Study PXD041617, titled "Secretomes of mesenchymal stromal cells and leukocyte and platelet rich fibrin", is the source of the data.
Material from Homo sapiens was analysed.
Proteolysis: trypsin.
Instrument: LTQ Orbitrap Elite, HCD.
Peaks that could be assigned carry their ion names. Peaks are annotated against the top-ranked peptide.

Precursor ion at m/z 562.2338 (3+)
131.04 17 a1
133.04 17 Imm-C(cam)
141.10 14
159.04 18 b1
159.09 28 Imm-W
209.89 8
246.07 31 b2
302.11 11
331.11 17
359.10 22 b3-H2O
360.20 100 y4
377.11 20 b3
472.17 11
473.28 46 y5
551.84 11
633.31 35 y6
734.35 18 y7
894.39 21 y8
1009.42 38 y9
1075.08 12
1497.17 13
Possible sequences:
1) [Carbamyl]-DSMIWDC[Carbamidomethyl]TC[Carbamidomethyl]IGAGR, probability 85%
Elemental formula: C67H105N21O24S3
Calculated monoisotopic mass: 1683.6803 Da
Backbone bonds with an ion: 9 of 13
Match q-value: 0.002
From protein: Fibronectin (FN1, P02751)
Protein's organism: Homo sapiens
Measured neutral mass: 1683.680 Da
Order not shown by the fragments: I4-W5, G11-R14